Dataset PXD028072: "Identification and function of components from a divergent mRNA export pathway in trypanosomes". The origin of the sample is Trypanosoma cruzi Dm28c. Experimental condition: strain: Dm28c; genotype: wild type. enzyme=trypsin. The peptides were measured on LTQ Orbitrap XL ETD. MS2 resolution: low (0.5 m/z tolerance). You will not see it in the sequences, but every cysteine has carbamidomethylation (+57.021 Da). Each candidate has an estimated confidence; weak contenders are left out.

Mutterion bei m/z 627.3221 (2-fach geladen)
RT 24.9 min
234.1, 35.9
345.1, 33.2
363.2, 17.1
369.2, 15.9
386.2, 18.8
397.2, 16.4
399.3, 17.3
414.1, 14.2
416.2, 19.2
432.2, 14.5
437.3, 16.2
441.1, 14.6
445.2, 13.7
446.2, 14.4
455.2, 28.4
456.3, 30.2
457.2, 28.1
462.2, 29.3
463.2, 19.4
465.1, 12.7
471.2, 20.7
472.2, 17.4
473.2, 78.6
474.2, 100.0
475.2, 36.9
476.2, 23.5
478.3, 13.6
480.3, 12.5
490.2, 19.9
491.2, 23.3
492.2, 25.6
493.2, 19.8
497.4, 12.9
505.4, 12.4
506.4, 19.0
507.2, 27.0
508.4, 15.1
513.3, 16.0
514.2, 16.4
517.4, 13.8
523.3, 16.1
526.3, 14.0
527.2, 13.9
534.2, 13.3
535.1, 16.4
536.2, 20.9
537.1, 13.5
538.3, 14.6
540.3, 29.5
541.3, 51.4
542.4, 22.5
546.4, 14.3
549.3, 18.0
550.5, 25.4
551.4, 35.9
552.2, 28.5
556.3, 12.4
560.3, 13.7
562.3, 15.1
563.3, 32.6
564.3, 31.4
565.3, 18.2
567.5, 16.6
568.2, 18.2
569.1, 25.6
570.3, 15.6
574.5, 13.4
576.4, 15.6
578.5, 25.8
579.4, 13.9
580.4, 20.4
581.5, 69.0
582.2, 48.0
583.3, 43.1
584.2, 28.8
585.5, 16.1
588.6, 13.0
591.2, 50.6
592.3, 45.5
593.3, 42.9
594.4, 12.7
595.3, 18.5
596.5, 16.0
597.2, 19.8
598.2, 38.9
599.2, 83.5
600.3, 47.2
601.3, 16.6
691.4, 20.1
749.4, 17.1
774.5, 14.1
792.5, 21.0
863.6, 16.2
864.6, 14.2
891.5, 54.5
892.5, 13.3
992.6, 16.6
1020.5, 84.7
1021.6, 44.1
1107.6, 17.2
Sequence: RLEYETVESK [confident]
Modified residues: none
Matched intensity: 17%
Bonds covered: 7 of 9
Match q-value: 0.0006
Source protein: Uncharacterized protein (TCDM_14305, V5BNC2)
Protein positions: 34-43
Precursor neutral mass: 1252.630 Da
Order not shown by the fragments: R1-E3
Explained peaks: y2 234.1, y3 363.2, b3 399.3, y4-NH3 445.2, y4 462.2, b4 562.3, y5 563.3, b5 691.4, b6 792.5, b7 891.5, b7 13C 892.5, b8 1020.5, b8 13C 1021.6, b9 1107.6